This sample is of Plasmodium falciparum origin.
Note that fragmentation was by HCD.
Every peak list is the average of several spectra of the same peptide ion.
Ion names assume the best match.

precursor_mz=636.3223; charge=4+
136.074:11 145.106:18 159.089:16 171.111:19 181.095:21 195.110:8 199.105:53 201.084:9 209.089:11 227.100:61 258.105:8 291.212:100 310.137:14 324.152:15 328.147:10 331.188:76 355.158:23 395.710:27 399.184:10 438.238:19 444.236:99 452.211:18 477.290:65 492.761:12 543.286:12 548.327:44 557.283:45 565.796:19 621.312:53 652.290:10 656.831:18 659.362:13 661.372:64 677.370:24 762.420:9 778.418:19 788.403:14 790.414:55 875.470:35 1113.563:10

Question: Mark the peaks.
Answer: y1 at 291.212, y2 at 477.290, y3 at 548.327, y4 at 677.370, y5 at 778.418, y6 at 875.470, y6 2+ at 438.238, b3 at 661.372, b3 2+ at 331.188, b4 at 790.414, b4 2+ at 395.710, b5 2+ at 444.236, b6 2+ at 492.761, b7 at 1113.563, b7 2+ at 557.283, b8 2+ at 621.312, b9 2+ at 656.831, y4-H2O at 659.362, a4 at 762.420, internal PT-CO at 171.111, internal PT-H2O at 181.095, internal PP at 195.110, internal PT at 199.105, internal AE at 201.084, internal EP-H2O at 209.089, internal EP at 227.100, internal EQ at 258.105, internal EPT-H2O at 310.137, internal EPP at 324.152, internal EPT at 328.147, internal PEQ at 355.158, internal PTEA at 399.184, internal PPEQ at 452.211, internal PPEQAE at 652.290, imm W at 159.089, cleaved tag at 145.106

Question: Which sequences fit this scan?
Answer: (+144.10)-K(+144.10)EDEPPEQAEPEPTEAWK(+144.10), probability 0.99